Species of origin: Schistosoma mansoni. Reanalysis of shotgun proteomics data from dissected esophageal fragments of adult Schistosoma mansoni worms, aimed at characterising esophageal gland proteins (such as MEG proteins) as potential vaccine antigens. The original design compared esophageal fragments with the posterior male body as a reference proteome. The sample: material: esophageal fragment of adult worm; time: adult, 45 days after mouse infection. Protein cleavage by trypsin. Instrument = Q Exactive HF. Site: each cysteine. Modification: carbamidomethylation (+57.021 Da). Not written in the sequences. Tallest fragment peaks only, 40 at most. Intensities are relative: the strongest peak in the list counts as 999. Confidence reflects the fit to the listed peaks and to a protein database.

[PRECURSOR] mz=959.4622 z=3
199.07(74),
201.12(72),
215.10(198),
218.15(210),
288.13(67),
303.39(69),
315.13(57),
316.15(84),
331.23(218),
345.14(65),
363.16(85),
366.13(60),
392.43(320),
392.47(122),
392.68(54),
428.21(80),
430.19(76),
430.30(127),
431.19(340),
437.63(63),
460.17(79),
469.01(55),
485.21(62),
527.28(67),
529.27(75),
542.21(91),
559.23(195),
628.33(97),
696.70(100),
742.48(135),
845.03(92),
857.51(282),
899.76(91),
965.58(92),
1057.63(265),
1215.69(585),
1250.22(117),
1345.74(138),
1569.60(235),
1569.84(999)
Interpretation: DVTNEDLSDYFSQFGTVTDAQIVIAK [0.90]
Modifications: none | Intensity explained: 49% | Bonds covered: 11 of 25 | From protein: Putative heterogeneous nuclear ribonucleoprotein (A0A3Q0KF16) | Protein positions: 114-139 | Precursor neutral mass: 2875.365 Da | Order taken from the database: D1-V2, D6-F14, G15-T16, V17-T18, A20-I22, A25-K26
Fragment assignments: 201.12 is y2-17; 215.10 is b2; 218.15 is y2; 315.13 is DAQ internal; 316.15 is b3; 331.23 is y3; 345.14 is TNE internal; 363.16 is FSQ internal; 366.13 is SDY internal; 428.21 is DAQI internal; 430.19 is b4; 430.30 is y4; 460.17 is TNED internal; 542.21 is b5-17; 559.23 is b5; 742.48 is y7; 857.51 is y8; 1057.63 is y10; 1215.69 is y12; 1345.74 is y13-17